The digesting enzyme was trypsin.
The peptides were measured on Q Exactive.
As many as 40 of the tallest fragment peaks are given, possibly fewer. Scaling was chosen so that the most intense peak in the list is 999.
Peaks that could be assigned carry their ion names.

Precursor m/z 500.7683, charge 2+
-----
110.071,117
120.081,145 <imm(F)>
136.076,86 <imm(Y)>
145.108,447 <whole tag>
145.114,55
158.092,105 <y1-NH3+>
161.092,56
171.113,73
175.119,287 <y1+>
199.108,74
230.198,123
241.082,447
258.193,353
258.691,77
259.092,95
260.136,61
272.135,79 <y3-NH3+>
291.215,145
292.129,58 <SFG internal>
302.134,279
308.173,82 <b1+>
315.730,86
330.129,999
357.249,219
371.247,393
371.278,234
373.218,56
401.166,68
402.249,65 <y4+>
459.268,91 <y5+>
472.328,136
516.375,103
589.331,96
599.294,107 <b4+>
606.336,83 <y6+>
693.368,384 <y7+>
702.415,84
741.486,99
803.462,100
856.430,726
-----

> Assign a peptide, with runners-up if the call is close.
{"[+144.1021]-YSFGLGGR": "99%"}

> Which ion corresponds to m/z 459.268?
It is y5+ at m/z 459.268: the last 5 residues (GLGGR), charge 1+.